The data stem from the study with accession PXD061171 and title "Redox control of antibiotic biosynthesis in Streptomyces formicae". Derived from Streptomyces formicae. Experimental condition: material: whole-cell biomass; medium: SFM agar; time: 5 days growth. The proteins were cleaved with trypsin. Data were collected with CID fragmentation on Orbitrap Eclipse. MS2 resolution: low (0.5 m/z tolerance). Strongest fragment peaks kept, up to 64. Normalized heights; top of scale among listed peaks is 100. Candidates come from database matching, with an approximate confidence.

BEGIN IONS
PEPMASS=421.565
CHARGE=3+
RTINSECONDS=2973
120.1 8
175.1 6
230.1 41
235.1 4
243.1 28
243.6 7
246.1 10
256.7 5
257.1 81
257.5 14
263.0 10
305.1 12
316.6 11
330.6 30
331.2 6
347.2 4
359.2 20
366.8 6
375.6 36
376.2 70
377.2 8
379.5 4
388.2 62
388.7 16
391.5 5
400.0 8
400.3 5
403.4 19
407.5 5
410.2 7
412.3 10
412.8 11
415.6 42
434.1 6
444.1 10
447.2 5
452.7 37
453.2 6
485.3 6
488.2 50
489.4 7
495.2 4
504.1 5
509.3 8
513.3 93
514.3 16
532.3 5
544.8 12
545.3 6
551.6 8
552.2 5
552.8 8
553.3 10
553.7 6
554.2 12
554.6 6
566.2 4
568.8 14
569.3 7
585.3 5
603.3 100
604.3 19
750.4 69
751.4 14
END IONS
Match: (tmtpro)-AHFDEIAR 99%
Modifications: a TMTpro tag on the N-terminus
Molecular formula: C50[13C]7H88N14[15N]2O16
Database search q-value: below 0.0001
Protein: Methyltransferase type 11 domain-containing protein (KY5_5148, A0A291QF76)
Marked peaks: 175.1 y1 | 246.1 y2 | 359.2 y3 | 488.2 y4 | 603.3 y5 | 750.4 y6 | 375.6 y6++ | 376.2 b1 | 513.3 b2 | 257.1 b2++ | 330.6 b3++ | 388.2 b4++ | 452.7 b5++ | 509.3 b6++ | 544.8 b7++ | 485.3 a2 | 415.6 p-H2O+++ | 120.1 F immonium | 377.2 b1 M+1 | 489.4 y4 M+1 | 514.3 b2 M+1 | 604.3 y5 M+1 | 751.4 y6 M+1